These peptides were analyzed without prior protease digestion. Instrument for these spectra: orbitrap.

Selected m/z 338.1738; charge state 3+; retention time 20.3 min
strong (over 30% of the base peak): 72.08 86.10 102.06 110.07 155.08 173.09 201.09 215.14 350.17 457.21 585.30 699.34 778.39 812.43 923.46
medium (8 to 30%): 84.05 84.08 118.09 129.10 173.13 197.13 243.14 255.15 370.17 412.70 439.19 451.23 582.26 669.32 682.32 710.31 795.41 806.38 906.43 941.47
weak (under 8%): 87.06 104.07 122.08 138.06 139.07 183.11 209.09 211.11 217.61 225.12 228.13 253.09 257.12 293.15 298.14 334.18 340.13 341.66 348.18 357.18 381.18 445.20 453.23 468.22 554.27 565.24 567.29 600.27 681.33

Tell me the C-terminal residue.
Residue: valine (V).

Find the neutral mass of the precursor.
1011.500 Da, obtained as 3 × (m/z − 1.00728).

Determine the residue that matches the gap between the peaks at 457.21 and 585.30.
The residue mass of lysine (K) is 128.09, which matches the gap of 128.09.

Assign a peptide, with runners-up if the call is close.
AEINKSDHV
ID confidence: high

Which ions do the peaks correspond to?
72.08	immonium V
84.05	immonium E-H2O
84.08	immonium K-NH3
86.10	immonium L/I
87.06	immonium N
102.06	immonium E
110.07	immonium H
118.09	y1
173.09	a2
201.09	b2
228.13	int(IN)
253.09	int(DH)
255.15	y2
293.15	y5^2
340.13	int(SDH)
341.66	y6-NH3^2
350.17	y6^2
370.17	y3
439.19	y4-H2O
445.20	int(NKSD)
457.21	y4
468.22	int(KSDH)
567.29	y5-H2O
585.30	y5
681.33	y6-H2O
682.32	y6-NH3
699.34	y6
795.41	y7-NH3
812.43	y7
923.46	y8-H2O
941.47	y8

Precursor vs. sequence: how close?
The error is +1.0 ppm relative to the theoretical m/z of 338.1735.